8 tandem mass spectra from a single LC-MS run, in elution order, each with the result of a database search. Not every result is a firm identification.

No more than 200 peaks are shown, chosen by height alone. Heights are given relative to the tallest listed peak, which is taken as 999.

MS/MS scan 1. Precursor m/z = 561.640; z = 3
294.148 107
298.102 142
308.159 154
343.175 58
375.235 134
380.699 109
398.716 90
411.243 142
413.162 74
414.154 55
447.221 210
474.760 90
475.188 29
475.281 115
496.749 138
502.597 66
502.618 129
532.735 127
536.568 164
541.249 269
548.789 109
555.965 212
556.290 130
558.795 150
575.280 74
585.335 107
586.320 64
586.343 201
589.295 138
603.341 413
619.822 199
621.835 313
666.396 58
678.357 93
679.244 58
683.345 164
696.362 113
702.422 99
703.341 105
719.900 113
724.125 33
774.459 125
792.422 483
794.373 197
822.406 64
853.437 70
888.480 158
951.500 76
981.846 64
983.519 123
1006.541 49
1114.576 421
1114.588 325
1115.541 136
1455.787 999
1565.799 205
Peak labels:
- 475.281: y_5
- 603.341: y_6
- 702.422: y_7
- 888.480: y_9
- 1114.576: y_11
- 621.835: y_12²⁺
- 1455.787: y_14
- 792.422: y_15²⁺
- 666.396: b_6
- 585.335: y_6-H2O
- 586.320: y_6-NH3
- 548.789: y_11-H2O²⁺
- 1565.799: y_15-H2O
- 447.221: b_8-NH3²⁺
- 696.362: b_13-NH3²⁺
- 555.965: precursor-NH3³⁺
Match: VQNVKPEN[Deamidated]AVQTVGAK
Estimated confidence: very high
Other candidates: none close

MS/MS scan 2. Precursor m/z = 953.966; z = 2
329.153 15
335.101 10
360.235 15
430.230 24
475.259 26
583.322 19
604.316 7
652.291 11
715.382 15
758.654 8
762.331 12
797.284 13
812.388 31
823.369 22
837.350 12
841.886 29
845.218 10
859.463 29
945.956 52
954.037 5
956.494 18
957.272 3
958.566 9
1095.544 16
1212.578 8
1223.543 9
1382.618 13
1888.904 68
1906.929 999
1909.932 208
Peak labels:
- 360.235: y_3
- 475.259: y_4
- 1095.544: y_9
- 583.322: b_6
- 812.388: b_8
- 1906.929: precursor
Match: LIGGQNNDTYNIEN[Deamidated]GRK
Estimated confidence: high
Other candidates: none close

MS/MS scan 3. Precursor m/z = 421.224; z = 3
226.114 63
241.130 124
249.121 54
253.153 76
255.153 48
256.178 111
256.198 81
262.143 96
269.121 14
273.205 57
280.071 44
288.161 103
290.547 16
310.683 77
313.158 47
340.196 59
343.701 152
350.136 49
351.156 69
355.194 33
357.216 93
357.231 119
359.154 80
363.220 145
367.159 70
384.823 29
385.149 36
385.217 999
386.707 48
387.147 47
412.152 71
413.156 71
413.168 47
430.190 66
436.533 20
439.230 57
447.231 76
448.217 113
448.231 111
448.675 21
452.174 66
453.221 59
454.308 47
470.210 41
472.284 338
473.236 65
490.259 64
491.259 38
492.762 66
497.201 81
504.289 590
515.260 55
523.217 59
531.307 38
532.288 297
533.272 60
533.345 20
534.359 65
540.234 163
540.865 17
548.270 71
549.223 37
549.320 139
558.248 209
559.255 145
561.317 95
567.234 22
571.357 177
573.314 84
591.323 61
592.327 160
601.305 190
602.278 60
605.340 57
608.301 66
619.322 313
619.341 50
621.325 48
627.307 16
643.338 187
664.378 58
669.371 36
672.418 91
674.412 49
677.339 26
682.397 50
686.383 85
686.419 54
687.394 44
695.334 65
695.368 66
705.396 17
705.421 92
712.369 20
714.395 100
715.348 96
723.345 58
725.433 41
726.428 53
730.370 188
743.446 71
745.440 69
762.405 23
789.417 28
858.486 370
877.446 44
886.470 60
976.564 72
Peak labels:
- 262.143: y_2
- 643.338: y_6
- 730.370: y_7
- 877.446: y_8
- 439.230: y_8²⁺
- 256.178: b_2
- 385.217: b_3
- 532.288: b_4
- 619.322: b_5
- 886.470: b_8
- 359.154: y_3-NH3
- 430.190: y_4-NH3
- 712.369: y_7-H2O
- 515.260: b_4-NH3
- 601.305: b_5-H2O
- 714.395: b_6-H2O
- 357.231: a_3
- 591.323: a_5
- 858.486: a_8
Match: RVEFSIT[Dehydrated]ANDK
Estimated confidence: low
Other candidates: RVEFS[Dehydrated]ITANDK, very low
The site of the modification is ambiguous.

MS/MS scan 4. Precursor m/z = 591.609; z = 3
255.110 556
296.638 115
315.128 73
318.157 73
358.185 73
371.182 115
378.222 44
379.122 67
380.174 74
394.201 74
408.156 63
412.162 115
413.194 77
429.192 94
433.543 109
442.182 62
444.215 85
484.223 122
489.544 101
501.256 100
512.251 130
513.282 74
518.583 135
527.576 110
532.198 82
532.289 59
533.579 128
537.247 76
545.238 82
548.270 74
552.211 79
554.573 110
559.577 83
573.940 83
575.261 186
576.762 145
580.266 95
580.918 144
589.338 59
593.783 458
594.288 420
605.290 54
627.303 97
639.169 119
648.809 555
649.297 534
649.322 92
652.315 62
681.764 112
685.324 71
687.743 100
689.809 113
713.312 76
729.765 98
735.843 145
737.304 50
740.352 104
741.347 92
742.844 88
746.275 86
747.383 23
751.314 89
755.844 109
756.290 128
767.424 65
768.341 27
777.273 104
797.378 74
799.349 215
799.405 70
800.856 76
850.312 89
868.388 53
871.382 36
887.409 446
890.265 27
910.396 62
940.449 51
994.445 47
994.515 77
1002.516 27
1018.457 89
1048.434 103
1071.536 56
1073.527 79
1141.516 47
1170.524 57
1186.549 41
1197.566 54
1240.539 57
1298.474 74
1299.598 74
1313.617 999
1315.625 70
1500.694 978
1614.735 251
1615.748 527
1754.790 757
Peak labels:
- 512.251: y_4
- 740.352: y_6
- 887.409: y_7
- 444.215: y_7²⁺
- 1071.536: y_9
- 1186.549: y_10
- 593.783: y_10²⁺
- 1500.694: y_12
- 1614.735: y_13
- 648.809: y_11-H2O²⁺
- 649.297: y_11-NH3²⁺
- 799.349: y_13-NH3²⁺
- 255.110: b_3-H2O
- 756.290: b_7-NH3
- 868.388: b_8-H2O
- 315.128: internal QDA
- 594.288: y_10²⁺ M+1
Match: GTNWQDAIFNNHAQ[Deamidated]R
Estimated confidence: high
Other candidates: none close

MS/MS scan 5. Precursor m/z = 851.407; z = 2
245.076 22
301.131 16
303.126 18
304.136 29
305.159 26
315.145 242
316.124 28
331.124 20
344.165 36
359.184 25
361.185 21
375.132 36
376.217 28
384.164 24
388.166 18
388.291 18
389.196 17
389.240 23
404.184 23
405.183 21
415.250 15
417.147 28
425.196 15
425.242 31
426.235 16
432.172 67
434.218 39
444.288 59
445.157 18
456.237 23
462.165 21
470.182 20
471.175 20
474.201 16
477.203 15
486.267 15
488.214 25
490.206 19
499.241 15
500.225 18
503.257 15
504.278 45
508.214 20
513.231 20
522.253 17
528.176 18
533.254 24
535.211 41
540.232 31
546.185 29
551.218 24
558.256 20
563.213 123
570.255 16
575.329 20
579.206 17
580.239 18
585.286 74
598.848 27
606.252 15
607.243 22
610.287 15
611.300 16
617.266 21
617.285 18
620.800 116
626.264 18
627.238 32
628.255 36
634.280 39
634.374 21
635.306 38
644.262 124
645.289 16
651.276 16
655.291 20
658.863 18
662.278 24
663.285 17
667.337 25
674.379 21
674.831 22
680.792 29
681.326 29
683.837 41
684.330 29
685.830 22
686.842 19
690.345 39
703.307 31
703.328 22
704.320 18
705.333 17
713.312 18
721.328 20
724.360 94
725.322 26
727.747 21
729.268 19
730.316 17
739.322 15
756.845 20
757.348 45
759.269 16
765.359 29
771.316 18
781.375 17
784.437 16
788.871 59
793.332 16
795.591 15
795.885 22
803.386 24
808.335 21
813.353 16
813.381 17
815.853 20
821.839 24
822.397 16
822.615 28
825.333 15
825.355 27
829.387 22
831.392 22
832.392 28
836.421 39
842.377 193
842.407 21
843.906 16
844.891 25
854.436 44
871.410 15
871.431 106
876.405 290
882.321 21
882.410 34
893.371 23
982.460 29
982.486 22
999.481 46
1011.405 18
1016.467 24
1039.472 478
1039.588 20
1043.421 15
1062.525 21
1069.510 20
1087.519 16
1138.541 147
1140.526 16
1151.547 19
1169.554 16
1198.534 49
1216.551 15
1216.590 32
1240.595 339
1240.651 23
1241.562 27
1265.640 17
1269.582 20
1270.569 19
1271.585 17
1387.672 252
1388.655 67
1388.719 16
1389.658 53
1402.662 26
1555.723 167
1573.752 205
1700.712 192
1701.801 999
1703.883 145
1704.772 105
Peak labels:
- 376.217: y_3
- 504.278: y_4
- 667.337: y_5
- 724.360: y_6
- 871.431: y_7
- 999.481: y_8
- 1169.554: y_10
- 585.286: y_10²⁺
- 1240.595: y_11
- 620.800: y_11²⁺
- 1387.672: y_12
- 1573.752: y_13
- 315.145: b_3
- 533.254: b_5
- 703.328: b_7
- 831.392: b_8
- 1198.534: b_11
- 1555.723: b_14
- 486.267: y_4-H2O
- 982.460: y_8-NH3
- 1151.547: y_10-H2O
- 685.830: y_12-NH3²⁺
- 813.381: b_8-H2O
- 803.386: a_8
- 842.407: precursor-H2O²⁺
- 1701.801: precursor
Match: GAWFATS[Dehydrated]QFGYQQTK
Estimated confidence: low
Other candidates: GAWFAT[Dehydrated]SQFGYQQTK, low
The site of the modification is ambiguous.

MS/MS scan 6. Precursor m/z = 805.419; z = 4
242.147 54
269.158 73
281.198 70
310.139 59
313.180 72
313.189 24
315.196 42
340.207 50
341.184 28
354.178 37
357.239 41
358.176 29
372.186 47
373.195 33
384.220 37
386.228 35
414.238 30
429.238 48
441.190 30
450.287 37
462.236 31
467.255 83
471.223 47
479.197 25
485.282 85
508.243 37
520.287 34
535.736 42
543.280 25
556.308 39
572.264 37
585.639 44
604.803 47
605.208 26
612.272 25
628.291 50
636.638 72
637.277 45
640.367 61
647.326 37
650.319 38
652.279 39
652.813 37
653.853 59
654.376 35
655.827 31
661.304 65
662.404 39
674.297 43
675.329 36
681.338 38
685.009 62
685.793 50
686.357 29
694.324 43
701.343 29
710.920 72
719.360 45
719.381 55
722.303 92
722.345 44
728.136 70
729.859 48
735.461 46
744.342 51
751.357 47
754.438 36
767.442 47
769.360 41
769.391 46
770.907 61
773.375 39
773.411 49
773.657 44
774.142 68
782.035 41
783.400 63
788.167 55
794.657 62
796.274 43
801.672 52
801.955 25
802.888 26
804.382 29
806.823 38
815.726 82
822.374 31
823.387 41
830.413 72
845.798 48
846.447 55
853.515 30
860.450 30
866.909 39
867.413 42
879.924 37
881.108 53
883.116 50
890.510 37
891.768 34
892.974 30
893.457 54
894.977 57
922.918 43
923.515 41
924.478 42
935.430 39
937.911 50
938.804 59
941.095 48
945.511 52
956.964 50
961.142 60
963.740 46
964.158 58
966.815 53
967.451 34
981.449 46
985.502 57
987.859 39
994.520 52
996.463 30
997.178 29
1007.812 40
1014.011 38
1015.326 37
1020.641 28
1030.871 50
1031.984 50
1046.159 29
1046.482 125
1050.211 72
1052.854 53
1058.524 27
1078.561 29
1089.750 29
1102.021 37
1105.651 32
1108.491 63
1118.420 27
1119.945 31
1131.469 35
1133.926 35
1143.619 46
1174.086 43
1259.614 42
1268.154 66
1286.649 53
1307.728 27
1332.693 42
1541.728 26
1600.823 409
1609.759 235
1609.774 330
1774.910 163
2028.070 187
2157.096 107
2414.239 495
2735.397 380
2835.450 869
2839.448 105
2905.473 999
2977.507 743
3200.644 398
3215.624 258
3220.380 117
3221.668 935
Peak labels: no assignments
Match: no confident match

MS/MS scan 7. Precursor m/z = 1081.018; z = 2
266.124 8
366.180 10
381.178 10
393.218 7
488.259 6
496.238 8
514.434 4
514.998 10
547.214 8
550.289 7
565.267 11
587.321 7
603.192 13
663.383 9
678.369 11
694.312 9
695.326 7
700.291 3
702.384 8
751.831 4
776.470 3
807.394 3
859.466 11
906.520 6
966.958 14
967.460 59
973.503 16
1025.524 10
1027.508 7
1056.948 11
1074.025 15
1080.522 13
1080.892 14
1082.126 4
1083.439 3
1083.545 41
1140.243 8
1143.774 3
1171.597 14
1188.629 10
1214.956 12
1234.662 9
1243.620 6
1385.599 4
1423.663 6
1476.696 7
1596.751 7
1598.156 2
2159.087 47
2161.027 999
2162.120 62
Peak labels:
- 550.289: y_4
- 663.383: y_5
- 776.470: y_6
- 1596.751: y_13
- 966.958: y_16²⁺
- 366.180: b_3
- 565.267: b_5
- 694.312: b_6
- 807.394: b_7
- 2161.027: precursor
Match: N[Deamidated]IHQAEIDSSC[Carbamidomethyl]ELIDFLR
Estimated confidence: very low
Other candidates: NIHQ[Deamidated]AEIDSSC[Carbamidomethyl]ELIDFLR, very low
The site of the modification is ambiguous.

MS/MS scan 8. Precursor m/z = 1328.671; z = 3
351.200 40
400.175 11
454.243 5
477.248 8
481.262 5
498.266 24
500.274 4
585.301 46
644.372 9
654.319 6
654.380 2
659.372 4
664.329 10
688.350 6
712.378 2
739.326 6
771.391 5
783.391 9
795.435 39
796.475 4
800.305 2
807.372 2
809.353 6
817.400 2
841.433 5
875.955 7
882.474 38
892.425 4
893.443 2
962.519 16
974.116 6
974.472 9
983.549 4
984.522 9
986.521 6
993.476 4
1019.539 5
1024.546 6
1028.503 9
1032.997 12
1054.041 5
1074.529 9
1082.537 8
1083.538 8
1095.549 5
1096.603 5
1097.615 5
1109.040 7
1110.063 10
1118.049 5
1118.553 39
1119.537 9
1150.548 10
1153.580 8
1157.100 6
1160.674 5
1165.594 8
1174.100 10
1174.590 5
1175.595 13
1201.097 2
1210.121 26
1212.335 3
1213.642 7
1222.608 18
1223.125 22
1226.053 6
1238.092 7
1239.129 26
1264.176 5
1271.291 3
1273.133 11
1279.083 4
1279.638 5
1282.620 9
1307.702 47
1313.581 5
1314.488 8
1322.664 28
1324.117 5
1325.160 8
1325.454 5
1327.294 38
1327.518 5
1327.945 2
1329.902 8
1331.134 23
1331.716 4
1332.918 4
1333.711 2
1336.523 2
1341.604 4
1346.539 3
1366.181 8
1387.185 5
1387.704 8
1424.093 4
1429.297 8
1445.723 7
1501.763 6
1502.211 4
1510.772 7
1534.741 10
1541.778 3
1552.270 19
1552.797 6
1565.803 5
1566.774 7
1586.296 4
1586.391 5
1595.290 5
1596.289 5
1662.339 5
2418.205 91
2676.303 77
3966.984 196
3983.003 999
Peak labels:
- 351.200: y_3
- 498.266: y_4
- 585.301: y_5
- 795.435: y_7
- 882.474: y_8
- 1096.603: y_10
- 1307.702: y_12
- 1565.803: y_15
- 783.391: y_15²⁺
- 1279.638: y_24²⁺
- 664.329: b_6
- 974.472: b_18²⁺
- 1174.100: b_22²⁺
- 2418.205: b_23
- 1238.092: b_24²⁺
- 2676.303: b_26
- 1387.185: b_27²⁺
- 1566.774: y_30-NH3²⁺
- 817.400: b_8-NH3
- 1109.040: b_21-NH3²⁺
- 1165.594: b_22-NH3²⁺
- 1201.097: b_23-NH3²⁺
- 1273.133: b_25-NH3²⁺
- 1586.296: b_31-NH3²⁺
- 1322.664: precursor-NH3³⁺
- 3983.003: precursor
- 1097.615: y_10 M+1
Match: TTVTNFGLAHVANVDPFYNTALAGSNPNLTSPLSFGFK as its M+1 isotope
Estimated confidence: very low
Other candidates: TTVTNFGLAHVANVDPFYNTALAGSN[Deamidated]PNLTSPLSFGFK, very low; TTVTNFGLAHVANVDPFYN[Deamidated]TALAGSNPNLTSPLSFGFK, very low

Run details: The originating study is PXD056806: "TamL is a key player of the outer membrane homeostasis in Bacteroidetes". The sample analysed here came from Flavobacterium johnsoniae. Experimental condition: medium: CYE medium. Proteins were proteolysed with trypsin. Spectra from timsTOF Pro.